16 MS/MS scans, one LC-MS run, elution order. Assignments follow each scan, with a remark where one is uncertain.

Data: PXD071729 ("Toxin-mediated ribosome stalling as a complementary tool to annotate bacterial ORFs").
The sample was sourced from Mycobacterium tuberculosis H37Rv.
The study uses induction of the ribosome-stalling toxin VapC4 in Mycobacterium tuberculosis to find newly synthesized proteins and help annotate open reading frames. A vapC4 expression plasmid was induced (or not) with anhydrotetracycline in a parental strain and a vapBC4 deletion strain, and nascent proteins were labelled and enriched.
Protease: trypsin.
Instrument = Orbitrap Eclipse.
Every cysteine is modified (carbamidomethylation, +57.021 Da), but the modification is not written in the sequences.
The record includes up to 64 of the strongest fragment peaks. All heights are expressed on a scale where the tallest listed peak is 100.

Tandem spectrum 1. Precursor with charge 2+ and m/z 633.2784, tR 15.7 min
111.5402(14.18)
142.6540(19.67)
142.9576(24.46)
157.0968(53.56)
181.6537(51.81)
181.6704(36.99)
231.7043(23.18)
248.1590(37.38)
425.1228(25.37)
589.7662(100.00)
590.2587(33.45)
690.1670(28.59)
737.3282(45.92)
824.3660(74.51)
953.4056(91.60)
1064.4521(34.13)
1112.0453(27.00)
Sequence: SPQESSSEGETK (90%)
Measured neutral mass: 1264.542 Da
Matched peaks: 157.10 = a2, 248.16 = y2, 589.77 = y11^2, 737.33 = y7, 824.37 = y8, 953.41 = y9, 1064.45 = y10-NH3

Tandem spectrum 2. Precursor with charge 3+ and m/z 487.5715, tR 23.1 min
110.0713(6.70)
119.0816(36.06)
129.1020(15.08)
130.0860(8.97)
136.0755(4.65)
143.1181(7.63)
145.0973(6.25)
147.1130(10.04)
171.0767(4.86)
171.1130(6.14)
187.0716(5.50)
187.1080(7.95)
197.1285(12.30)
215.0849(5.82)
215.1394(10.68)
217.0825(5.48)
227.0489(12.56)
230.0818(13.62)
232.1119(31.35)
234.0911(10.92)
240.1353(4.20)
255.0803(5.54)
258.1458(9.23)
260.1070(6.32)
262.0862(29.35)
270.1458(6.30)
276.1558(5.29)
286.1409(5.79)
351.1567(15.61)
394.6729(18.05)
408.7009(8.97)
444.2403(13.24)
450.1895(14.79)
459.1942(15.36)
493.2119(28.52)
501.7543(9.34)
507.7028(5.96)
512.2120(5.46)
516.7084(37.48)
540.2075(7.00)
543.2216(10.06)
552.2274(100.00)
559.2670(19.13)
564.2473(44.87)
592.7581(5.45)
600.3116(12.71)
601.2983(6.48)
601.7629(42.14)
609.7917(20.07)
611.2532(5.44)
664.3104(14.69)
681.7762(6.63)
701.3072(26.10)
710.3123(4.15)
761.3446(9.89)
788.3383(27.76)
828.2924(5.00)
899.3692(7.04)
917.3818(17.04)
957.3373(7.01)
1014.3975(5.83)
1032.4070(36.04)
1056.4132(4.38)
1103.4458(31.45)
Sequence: ELTDDERAQQQK (90%)
Measured neutral mass: 1459.693 Da
Matched peaks: 129.10 = y1-H2O, 130.09 = y1-NH3, 147.11 = y1, 215.14 = a2, 258.15 = y2-NH3, 444.24 = y7^2, 501.75 = y8^2, 559.27 = y9^2, 609.79 = y10^2
Probable second peptide in the scan: TCVADESHAGCEK, charge 3, m/z 488.54; its peaks: 262.09 = b2, 276.16 = y2, 493.21 = y4, 564.25 = y5, 701.31 = y6, 788.34 = y7, 917.38 = y8, 1032.41 = y9, 1103.45 = y10

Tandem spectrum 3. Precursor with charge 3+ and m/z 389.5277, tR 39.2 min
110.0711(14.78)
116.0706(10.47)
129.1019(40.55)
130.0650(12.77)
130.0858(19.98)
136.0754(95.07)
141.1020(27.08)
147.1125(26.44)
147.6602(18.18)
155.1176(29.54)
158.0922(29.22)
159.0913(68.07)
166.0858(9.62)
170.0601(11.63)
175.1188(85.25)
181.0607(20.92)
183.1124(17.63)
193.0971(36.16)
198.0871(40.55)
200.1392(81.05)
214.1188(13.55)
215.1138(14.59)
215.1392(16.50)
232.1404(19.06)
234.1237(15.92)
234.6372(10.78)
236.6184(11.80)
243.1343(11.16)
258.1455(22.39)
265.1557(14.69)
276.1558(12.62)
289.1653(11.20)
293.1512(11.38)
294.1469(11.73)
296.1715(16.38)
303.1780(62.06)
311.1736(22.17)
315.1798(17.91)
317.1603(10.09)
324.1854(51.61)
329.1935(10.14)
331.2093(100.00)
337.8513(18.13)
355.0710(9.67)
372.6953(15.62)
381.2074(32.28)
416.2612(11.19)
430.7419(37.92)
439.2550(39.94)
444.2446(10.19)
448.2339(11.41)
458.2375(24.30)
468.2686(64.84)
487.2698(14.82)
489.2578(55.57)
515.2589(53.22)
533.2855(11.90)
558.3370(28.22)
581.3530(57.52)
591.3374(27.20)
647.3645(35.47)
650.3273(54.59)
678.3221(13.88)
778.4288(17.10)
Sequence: RATEGYWAGR (99%)
Measured neutral mass: 1165.561 Da
Matched peaks: 136.08 = Y immonium, 158.09 = y1-NH3, 159.09 = W immonium, 175.12 = y1, 215.11 = y2-NH3, 232.14 = y2, 236.62 = y4-NH3^2, 303.18 = y3, 329.19 = b3, 458.24 = b4, 489.26 = y4, 515.26 = b5, 650.33 = a6, 678.32 = b6

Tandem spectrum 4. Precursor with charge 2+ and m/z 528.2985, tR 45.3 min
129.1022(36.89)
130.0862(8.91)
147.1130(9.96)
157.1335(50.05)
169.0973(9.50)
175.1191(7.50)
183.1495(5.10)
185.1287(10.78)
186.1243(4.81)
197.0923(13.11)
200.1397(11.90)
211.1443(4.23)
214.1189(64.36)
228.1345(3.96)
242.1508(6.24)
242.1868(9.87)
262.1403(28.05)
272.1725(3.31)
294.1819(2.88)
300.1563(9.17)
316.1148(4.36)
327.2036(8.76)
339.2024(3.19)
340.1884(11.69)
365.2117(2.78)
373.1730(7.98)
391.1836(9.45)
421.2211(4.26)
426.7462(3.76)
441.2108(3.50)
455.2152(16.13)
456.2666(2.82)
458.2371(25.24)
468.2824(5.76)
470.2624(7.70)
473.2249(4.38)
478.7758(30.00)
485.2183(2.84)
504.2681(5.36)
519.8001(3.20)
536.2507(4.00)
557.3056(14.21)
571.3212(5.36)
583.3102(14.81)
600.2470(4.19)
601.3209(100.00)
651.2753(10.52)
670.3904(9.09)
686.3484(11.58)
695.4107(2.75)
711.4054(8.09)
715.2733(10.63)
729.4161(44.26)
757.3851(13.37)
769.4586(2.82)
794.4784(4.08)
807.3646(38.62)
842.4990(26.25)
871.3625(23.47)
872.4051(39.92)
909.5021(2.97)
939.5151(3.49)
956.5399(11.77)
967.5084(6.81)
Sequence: AGSAVVAVEPR (90%)
Measured neutral mass: 1054.582 Da
Matched peaks: 175.12 = y1, 272.17 = y2, 571.32 = y5, 670.39 = y6, 769.46 = y7
Probable second peptide in the scan: VNIKPLEDK, charge 2, m/z 528.31; its peaks: 147.11 = y1, 214.12 = b2, 262.14 = y2, 327.20 = b3, 391.18 = y3, 504.27 = y4, 601.32 = y5, 729.42 = y6, 794.48 = b7, 842.50 = y7, 909.50 = b8, 956.54 = y8

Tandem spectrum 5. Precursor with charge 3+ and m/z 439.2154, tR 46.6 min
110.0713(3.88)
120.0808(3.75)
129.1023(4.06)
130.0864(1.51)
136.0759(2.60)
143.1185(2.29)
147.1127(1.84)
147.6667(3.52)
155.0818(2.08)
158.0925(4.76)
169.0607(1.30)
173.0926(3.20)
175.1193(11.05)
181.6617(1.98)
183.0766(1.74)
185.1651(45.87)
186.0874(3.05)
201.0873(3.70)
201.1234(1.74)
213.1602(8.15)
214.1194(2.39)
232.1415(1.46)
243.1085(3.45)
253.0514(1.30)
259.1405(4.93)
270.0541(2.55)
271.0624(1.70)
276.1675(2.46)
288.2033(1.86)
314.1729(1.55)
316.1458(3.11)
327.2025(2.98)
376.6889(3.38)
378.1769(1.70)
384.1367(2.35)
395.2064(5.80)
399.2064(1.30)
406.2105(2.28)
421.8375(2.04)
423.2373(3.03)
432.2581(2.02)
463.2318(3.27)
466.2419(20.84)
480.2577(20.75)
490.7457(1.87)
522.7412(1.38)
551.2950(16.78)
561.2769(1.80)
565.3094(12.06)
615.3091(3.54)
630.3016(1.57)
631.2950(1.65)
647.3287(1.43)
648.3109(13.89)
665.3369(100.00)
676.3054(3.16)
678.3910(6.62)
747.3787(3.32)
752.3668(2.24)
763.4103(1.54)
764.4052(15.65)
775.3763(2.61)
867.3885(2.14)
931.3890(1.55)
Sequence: TGIIDHM(ox)DEIR (90%)
Measured neutral mass: 1314.624 Da
Matched peaks: 110.07 = H immonium, 158.09 = y1-NH3, 175.12 = y1, 288.20 = y2, 490.75 = y8-CH4SO^2, 522.74 = y8^2, 615.31 = y5-CH4SO, 752.37 = y6-CH4SO, 931.39 = y7
Probable second peptide in the scan: LVNAGFTR, charge 2, m/z 439.25; its peaks: 213.16 = b2, 276.17 = y2, 327.20 = b3, 423.24 = y3, 480.26 = y4, 551.30 = y5, 665.34 = y6, 764.41 = y7

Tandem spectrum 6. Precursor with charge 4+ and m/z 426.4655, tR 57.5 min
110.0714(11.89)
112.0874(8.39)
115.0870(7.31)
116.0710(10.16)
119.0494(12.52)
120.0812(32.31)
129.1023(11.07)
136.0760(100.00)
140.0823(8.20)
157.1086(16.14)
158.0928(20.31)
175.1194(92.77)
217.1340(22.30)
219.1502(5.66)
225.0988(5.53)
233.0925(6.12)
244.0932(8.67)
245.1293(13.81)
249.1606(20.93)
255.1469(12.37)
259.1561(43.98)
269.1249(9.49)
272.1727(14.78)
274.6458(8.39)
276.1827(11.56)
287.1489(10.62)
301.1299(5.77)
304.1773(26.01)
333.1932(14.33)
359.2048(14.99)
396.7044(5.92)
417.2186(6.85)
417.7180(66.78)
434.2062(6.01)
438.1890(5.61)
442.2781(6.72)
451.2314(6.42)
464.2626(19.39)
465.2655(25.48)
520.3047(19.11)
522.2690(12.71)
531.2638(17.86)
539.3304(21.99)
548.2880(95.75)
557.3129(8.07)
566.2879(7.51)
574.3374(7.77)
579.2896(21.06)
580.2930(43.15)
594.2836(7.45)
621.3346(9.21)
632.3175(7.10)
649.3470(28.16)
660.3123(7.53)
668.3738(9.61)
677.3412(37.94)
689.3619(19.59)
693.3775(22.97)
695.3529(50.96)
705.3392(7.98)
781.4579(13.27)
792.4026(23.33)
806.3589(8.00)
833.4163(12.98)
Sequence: YLGVYHHPDVYSPR (90%)
Measured neutral mass: 1701.833 Da
Matched peaks: 110.07 = H immonium, 112.09 = R-NH3 immonium, 136.08 = Y immonium, 157.11 = y1-H2O, 158.09 = y1-NH3, 175.12 = y1, 249.16 = a2, 255.15 = y2-NH3, 272.17 = y2, 359.20 = y3, 438.19 = internal YHH, 522.27 = y4, 621.33 = y5, 705.34 = y12-NH3^2, 833.42 = y7

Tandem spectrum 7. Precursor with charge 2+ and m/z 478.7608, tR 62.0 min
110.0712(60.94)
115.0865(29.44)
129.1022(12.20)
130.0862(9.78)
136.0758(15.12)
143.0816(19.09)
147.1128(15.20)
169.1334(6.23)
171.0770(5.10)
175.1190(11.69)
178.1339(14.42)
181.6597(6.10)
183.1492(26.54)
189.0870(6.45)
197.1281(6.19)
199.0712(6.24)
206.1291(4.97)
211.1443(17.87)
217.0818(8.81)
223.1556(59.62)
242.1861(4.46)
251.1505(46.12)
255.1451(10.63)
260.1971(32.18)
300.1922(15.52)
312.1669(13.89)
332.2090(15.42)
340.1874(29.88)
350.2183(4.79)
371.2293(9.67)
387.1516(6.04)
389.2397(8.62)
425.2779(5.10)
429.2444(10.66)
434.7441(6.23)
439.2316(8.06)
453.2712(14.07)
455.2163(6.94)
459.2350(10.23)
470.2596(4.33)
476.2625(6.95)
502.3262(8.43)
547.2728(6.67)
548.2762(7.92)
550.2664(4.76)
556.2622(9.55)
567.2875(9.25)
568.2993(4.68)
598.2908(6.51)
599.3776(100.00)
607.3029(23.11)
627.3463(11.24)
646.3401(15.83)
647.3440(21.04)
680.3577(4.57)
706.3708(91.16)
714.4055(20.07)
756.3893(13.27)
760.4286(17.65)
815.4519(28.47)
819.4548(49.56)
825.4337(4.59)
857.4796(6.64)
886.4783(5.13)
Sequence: HLVMFGPR (99%)
Measured neutral mass: 955.507 Da
Matched peaks: 110.07 = H immonium, 175.12 = y1, 223.16 = a2, 251.15 = b2, 255.15 = y2-NH3, 312.17 = y3-NH3, 332.21 = b3-H2O, 350.22 = b3, 459.24 = y4-NH3, 476.26 = y4, 607.30 = y5, 706.37 = y6, 819.45 = y7

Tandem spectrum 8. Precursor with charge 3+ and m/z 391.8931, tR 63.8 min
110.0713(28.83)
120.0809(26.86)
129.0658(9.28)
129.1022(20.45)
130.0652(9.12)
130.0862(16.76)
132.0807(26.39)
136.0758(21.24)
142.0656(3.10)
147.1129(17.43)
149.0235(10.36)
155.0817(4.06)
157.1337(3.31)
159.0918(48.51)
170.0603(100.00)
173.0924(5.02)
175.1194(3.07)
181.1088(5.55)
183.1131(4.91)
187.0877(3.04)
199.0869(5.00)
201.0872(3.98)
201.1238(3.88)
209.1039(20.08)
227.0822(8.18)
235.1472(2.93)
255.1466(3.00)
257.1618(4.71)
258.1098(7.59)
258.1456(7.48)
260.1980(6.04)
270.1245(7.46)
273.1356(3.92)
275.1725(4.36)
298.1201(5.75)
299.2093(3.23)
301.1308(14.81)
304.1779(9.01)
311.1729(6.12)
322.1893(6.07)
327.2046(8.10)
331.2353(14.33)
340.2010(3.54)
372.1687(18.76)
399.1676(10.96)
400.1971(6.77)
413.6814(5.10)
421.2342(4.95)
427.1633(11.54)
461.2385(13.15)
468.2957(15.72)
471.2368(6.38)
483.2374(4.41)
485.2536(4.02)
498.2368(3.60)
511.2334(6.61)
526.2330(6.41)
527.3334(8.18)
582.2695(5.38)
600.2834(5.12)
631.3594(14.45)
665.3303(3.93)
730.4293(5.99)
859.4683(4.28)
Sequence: LKGLPGFGEQK (90%)
Measured neutral mass: 1172.657 Da
Matched peaks: 120.08 = F immonium, 129.10 = y1-H2O, 130.09 = y1-NH3, 147.11 = y1, 257.16 = y2-H2O, 258.15 = y2-NH3, 275.17 = y2, 299.21 = b3, 461.24 = y4, 665.33 = y6
Probable second peptide in the scan: WGAEVYHALK, charge 3, m/z 391.87; its peaks: 260.20 = y2, 331.24 = y3, 468.30 = y4, 631.36 = y5, 730.43 = y6, 859.47 = y7

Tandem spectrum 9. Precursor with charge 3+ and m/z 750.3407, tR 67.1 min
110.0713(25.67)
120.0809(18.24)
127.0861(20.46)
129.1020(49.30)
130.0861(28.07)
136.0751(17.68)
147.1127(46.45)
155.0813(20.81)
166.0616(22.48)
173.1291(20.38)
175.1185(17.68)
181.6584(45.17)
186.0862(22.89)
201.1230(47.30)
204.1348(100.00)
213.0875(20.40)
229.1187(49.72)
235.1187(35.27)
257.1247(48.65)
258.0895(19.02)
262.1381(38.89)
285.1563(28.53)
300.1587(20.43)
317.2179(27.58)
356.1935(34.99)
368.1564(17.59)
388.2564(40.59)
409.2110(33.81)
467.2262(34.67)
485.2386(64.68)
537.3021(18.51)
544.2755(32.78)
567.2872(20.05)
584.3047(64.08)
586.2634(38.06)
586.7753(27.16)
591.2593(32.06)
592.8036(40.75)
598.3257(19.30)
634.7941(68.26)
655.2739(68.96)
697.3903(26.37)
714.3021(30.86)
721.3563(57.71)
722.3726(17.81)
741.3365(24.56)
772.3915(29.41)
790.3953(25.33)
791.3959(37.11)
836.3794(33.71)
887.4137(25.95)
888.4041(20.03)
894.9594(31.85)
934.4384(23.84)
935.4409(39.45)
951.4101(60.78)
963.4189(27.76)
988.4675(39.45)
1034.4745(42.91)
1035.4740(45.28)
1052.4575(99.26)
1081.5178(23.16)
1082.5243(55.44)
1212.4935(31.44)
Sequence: VEAGQVIADGPCTDDGEM(ox)ALGK (99%)
Measured neutral mass: 2248.000 Da
Matched peaks: 127.09 = internal GP-CO, 129.10 = y1-H2O, 130.09 = y1-NH3, 147.11 = y1, 155.08 = internal GP, 186.09 = internal GQ, 201.12 = a2, 204.13 = y2, 229.12 = b2, 257.12 = internal AGQ, 258.09 = internal PC, 285.16 = internal GQV, 300.16 = b3, 317.22 = y3, 356.19 = internal AGQV, 388.26 = y4, 467.23 = b5-H2O, 485.24 = b5, 584.30 = b6, 655.27 = y12^2, 697.39 = b7, 721.36 = y7, 836.38 = y8, 887.41 = y9-CH4SO, 951.41 = y9, 1052.46 = y10, 1212.49 = y11

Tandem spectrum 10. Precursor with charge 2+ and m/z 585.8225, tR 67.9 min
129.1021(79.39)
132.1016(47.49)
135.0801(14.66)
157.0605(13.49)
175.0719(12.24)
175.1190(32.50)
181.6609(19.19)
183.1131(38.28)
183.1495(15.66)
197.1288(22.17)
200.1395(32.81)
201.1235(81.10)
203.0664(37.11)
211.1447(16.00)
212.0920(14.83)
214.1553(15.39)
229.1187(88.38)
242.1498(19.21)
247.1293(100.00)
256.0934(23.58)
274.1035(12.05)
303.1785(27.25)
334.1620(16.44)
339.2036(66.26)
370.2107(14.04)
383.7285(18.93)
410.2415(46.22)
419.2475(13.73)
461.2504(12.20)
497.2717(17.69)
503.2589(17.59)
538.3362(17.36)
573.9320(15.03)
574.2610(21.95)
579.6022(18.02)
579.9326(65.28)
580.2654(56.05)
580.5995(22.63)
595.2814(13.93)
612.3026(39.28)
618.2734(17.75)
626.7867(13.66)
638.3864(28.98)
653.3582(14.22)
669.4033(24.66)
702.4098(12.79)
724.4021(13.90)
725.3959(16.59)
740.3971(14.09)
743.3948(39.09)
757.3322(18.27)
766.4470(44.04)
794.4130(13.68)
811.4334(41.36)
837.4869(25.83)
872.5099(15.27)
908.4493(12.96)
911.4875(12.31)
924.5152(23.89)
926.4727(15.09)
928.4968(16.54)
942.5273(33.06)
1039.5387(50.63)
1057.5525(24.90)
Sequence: LDAKPLQASDL (99%)
Measured neutral mass: 1169.630 Da
Matched peaks: 132.10 = y1, 201.12 = a2, 229.12 = b2, 247.13 = y2, 256.09 = internal ASD-H2O, 274.10 = internal ASD, 334.16 = y3, 339.20 = internal PLQ, 383.73 = b7^2, 410.24 = b4-H2O, 419.25 = b8^2, 497.27 = internal PLQAS, 612.30 = internal PLQASD, 638.39 = b6, 743.39 = y7, 766.45 = b7, 837.49 = b8, 924.52 = b9, 942.53 = y9, 1039.54 = b10, 1057.55 = y10

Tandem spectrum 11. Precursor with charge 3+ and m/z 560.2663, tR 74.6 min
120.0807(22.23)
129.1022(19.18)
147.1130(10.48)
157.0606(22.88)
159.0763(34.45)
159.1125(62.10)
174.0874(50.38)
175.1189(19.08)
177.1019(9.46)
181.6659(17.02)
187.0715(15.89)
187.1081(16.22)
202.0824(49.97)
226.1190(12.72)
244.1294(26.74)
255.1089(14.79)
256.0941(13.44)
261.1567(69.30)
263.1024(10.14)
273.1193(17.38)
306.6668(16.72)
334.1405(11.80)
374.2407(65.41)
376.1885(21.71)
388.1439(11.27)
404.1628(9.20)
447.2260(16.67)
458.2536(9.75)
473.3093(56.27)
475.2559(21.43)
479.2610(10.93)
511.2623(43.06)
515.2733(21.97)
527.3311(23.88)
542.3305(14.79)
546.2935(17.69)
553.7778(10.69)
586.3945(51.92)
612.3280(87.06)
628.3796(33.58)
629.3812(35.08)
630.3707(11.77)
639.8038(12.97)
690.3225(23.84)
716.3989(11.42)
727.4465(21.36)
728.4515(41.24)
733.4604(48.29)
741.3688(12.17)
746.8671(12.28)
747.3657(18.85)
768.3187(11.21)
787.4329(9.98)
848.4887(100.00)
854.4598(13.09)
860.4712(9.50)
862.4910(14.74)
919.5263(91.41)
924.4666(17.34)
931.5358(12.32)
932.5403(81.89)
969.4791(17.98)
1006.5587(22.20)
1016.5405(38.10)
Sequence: DALTGDHDLEPGPWR (99%)
Measured neutral mass: 1677.777 Da
Matched peaks: 159.08 = a2, 175.12 = y1, 187.07 = b2, 306.67 = y5^2, 404.16 = b8-H2O^2, 458.25 = y3, 515.27 = y4, 553.78 = y9^2, 612.33 = y5, 639.80 = y11^2, 690.32 = y12^2, 741.37 = y6, 746.87 = y13^2, 854.46 = y7, 969.48 = y8
Probable second peptide in the scan: NSADFLVINK, charge 2, m/z 560.80; its peaks: 147.11 = y1, 202.08 = b2, 261.16 = y2, 273.12 = b3, 374.24 = y3, 473.31 = y4, 586.39 = y5, 733.46 = y6, 747.37 = b7, 848.49 = y7, 919.53 = y8, 1006.56 = y9

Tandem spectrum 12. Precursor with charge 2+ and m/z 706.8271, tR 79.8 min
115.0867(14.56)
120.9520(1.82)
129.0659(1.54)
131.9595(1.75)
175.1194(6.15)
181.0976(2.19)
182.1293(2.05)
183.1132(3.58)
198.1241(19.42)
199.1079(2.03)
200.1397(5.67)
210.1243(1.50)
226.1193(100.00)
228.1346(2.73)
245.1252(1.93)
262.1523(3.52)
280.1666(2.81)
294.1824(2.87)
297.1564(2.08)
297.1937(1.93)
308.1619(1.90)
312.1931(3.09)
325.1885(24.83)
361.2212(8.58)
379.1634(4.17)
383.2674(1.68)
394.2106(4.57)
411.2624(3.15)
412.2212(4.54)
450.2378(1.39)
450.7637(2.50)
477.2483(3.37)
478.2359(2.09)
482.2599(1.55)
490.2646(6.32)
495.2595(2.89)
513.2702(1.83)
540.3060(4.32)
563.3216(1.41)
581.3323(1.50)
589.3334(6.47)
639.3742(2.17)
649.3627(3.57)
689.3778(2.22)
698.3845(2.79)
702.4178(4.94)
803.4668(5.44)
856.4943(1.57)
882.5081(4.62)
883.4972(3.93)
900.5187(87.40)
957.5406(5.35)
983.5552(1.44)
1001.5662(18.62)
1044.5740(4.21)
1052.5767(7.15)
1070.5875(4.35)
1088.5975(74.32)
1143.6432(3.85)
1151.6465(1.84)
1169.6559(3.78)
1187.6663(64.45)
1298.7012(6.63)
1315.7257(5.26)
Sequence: GEYGTYFIGYSR (60%)
Measured neutral mass: 1411.640 Da
Matched peaks: 175.12 = y1, 245.13 = y2-NH3, 262.15 = y2

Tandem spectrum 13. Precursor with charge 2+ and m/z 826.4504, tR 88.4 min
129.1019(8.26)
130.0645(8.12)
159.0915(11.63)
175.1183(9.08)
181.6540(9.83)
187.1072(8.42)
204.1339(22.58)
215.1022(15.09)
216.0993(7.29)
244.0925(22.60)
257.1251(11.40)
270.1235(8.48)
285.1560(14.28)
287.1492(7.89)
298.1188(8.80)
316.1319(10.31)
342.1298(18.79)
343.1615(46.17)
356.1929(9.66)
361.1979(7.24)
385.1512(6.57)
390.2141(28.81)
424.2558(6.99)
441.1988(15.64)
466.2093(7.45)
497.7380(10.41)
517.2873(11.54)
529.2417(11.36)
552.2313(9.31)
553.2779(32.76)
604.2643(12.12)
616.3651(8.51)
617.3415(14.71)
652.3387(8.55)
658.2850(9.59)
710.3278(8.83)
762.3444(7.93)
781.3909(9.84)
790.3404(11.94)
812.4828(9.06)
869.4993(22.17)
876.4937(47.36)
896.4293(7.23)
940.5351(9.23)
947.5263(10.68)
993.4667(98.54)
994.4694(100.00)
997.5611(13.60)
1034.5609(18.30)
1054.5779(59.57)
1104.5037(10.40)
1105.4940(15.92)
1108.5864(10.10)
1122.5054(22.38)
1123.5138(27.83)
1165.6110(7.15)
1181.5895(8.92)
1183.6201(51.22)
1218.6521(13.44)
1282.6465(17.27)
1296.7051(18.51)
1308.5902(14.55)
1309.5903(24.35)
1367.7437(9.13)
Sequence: VGQALEGGAGPVVGVWR (99%)
Measured neutral mass: 1650.886 Da
Matched peaks: 129.10 = a2, 159.09 = W immonium, 175.12 = y1, 244.09 = internal EGG, 257.13 = internal GQA, 285.16 = b3, 356.19 = b4, 361.20 = y2, 517.29 = y4, 812.48 = y7, 869.50 = y8, 940.54 = y9, 997.56 = y10, 1054.58 = y11, 1165.61 = y12-H2O, 1183.62 = y12, 1296.71 = y13, 1367.74 = y14
Probable second peptide in the scan: VDQWEPDEVYWGK, charge 2, m/z 825.88; its peaks: 204.13 = y2, 215.10 = b2, 343.16 = b3, 390.21 = y3, 529.24 = b4, 553.28 = y4, 658.29 = b5, 781.39 = y6, 993.47 = y8, 1122.51 = y9, 1308.59 = y10

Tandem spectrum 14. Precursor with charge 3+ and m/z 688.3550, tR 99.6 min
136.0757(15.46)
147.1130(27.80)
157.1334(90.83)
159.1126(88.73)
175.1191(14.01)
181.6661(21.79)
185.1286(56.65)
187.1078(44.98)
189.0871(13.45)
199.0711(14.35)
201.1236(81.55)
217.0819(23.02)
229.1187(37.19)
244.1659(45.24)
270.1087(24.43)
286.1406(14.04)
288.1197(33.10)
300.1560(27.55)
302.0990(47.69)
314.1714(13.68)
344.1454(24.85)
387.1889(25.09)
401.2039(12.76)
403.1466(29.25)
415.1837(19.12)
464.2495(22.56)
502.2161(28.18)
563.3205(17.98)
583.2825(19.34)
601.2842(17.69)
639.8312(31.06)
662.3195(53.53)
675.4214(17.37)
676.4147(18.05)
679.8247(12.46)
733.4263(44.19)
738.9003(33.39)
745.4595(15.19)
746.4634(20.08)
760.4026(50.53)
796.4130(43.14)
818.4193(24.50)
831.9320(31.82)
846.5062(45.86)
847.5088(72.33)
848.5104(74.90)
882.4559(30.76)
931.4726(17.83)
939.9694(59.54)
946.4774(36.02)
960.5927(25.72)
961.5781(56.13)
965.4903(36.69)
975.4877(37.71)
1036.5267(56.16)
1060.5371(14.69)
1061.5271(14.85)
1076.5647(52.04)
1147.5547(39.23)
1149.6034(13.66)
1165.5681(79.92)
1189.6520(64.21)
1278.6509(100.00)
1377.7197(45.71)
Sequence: LADTADVVLEAFRPGTMEK (99%)
Measured neutral mass: 2062.043 Da
Matched peaks: 147.11 = y1, 157.13 = a2, 185.13 = b2, 189.09 = internal DT-CO, 199.07 = internal DT-H2O, 217.08 = internal DT, 270.11 = internal ADT-H2O, 286.14 = internal ADV, 288.12 = internal ADT, 300.16 = b3, 314.17 = internal DVV, 387.19 = internal TADV, 401.20 = b4, 403.15 = internal DTAD, 583.28 = y10^2, 639.83 = y11^2, 662.32 = y6, 738.90 = y13^2, 796.41 = y14^2, 818.42 = y7, 831.93 = y15^2, 882.46 = y16^2, 939.97 = y17^2, 965.49 = y8, 975.49 = y18^2, 1036.53 = y9, 1147.55 = y10-H2O, 1165.57 = y10, 1278.65 = y11, 1377.72 = y12
Probable second peptide in the scan: ADDLLTATLLTAR, charge 2, m/z 687.39; its peaks: 175.12 = y1, 302.10 = b3, 415.18 = b4, 745.46 = y7, 846.51 = y8

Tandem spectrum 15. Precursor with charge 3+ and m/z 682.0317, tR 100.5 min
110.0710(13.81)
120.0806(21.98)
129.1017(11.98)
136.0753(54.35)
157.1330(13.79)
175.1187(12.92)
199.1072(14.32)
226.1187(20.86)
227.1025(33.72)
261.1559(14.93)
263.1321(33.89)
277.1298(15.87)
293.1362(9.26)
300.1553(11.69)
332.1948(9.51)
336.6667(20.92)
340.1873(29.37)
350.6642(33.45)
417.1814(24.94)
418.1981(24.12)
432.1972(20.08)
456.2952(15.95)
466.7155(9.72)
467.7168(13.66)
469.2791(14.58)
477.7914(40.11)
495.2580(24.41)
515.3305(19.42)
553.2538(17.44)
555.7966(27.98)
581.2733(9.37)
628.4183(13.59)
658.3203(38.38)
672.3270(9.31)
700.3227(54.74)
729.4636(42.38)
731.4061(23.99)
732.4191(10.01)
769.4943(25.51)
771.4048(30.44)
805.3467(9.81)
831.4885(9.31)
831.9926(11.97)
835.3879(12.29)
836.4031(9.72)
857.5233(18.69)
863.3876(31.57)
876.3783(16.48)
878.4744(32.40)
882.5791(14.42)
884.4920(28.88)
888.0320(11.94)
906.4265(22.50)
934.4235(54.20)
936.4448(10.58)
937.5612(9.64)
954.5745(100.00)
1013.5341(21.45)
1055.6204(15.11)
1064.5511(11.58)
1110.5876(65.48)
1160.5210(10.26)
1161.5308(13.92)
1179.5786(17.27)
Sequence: MTTQDVEAITPQTLINIR (99%)
Measured neutral mass: 2043.073 Da
Matched peaks: 175.12 = y1, 300.16 = internal VEA, 469.28 = y8-NH3^2, 477.79 = y8^2, 515.33 = y4, 628.42 = y5, 729.46 = y6, 805.35 = b7, 857.52 = y7, 876.38 = b8, 954.57 = y8, 1055.62 = y9

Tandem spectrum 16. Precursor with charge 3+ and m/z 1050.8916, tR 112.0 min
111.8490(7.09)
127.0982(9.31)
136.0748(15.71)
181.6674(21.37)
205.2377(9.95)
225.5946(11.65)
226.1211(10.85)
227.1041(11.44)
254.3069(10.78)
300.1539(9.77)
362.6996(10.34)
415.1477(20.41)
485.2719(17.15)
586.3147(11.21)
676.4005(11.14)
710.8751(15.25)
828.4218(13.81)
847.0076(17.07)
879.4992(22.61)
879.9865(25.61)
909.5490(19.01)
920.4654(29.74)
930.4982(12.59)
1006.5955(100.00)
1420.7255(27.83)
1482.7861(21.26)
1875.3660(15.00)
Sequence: TAQIATVDLGGGLGISYLPSDDPPPIAELAAK (60%)
Measured neutral mass: 3149.653 Da
Matched peaks: 136.07 = Y immonium, 415.15 = internal PSDD, 485.27 = b5, 586.31 = b6, 710.88 = y14^2, 909.55 = y9, 1006.60 = y10, 1420.73 = y14